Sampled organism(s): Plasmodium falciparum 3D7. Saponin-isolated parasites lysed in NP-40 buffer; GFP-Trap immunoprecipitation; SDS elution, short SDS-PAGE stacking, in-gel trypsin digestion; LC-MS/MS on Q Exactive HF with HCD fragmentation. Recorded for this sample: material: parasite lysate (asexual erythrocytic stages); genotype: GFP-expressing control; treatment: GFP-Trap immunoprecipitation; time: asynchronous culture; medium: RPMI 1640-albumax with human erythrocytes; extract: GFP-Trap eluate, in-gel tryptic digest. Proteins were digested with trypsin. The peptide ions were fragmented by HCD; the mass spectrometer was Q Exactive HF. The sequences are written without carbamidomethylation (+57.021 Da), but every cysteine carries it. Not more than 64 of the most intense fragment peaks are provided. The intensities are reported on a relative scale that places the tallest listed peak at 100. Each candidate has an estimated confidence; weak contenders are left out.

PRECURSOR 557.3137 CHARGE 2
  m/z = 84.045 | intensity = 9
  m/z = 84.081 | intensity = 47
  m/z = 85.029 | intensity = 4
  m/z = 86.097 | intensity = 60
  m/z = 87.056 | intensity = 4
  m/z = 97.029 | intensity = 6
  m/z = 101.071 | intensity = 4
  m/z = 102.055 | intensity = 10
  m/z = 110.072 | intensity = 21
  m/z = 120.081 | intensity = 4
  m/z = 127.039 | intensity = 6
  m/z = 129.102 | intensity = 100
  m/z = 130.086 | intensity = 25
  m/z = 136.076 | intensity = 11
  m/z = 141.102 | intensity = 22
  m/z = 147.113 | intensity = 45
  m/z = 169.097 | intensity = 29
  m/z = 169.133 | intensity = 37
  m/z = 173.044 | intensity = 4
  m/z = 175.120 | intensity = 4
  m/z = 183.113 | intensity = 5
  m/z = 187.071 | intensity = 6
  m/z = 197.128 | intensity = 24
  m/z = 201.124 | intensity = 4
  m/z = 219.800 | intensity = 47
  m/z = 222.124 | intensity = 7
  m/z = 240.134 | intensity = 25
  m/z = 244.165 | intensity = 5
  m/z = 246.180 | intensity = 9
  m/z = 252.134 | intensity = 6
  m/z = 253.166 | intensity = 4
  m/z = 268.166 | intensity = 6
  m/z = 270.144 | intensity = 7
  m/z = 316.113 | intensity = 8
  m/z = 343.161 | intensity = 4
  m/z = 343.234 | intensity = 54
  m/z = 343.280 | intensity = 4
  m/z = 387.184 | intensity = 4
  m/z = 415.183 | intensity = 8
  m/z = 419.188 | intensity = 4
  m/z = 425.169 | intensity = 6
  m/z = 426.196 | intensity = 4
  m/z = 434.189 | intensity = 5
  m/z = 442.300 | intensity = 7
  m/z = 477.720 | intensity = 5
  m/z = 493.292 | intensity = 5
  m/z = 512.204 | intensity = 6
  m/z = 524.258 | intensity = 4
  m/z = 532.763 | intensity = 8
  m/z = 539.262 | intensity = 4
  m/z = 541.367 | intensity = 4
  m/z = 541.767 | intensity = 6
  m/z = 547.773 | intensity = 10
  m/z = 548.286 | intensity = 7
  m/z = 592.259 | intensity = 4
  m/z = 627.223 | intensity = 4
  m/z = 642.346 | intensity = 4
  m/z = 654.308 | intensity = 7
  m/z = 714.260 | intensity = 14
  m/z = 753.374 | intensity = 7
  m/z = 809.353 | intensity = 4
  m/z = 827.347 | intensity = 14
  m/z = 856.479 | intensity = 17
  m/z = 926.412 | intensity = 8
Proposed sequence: EKGEEVVPVK (firm, 99%)
Modified residues: none; Elemental formula: C49H84N12O17; Monoisotopic mass: 1112.6077 Da; Matched intensity: 45%; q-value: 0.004; Protein match: Uncharacterized protein (PF3D7_1410700, Q8ILY8); Protein positions: 88-97; Order not shown by the fragments: E1-K2, G3-E5
Explained peaks: 84.05 (imm(E-H2O)) | 84.08 (imm(K-NH3)) | 102.06 (a1) | 129.10 (y1-H2O) | 130.09 (y1-NH3) | 147.11 (y1) | 240.13 (b2-H2O) | 246.18 (y2) | 316.11 (int GEE) | 343.23 (y3) | 415.18 (int GEEV) | 426.20 (b4-H2O) | 442.30 (y4) | 541.37 (y5) | 654.31 (b6-H2O) | 753.37 (b7-H2O) | 856.48 (y8)